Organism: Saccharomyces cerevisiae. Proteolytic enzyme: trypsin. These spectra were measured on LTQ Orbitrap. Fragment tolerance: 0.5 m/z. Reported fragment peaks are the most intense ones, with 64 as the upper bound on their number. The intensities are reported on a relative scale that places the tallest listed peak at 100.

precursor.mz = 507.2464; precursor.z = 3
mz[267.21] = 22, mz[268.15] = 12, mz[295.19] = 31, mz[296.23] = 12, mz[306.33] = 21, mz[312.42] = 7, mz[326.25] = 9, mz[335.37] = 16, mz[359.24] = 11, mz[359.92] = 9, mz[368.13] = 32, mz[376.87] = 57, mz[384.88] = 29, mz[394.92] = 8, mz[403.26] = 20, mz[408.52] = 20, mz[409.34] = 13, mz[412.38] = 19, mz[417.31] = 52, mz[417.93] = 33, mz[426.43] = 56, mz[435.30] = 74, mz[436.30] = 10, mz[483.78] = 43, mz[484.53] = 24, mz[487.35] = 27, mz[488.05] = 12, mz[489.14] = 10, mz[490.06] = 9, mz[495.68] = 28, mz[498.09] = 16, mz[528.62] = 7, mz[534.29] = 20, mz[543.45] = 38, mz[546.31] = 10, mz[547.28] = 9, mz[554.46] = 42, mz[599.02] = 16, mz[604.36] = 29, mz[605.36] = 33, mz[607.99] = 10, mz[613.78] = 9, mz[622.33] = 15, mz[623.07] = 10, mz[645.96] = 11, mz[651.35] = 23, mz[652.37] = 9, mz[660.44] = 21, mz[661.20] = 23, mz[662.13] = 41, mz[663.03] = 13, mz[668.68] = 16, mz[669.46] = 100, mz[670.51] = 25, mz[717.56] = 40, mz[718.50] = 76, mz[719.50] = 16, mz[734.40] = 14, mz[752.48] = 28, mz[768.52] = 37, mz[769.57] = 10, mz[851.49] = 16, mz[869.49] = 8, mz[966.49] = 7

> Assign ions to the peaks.
312.42,y2
554.46,y4
669.46,y5
335.37,y5²⁺
768.52,y6
384.88,y6²⁺
869.49,y7
435.30,y7²⁺
645.96,y11²⁺
651.35,b6
326.25,b6²⁺
752.48,b7
376.87,b7²⁺
851.49,b8
426.43,b8²⁺
966.49,b9
483.78,b9²⁺
534.29,b5-H2O
734.40,b7-H2O
417.31,b8-H2O²⁺
769.57,y6 isotope

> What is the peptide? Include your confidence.
DNAHNVTVDLEMR(+6) [secure]

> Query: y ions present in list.
y2, y4, y5, y6, y7 and y11.

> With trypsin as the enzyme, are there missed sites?
No missed sites.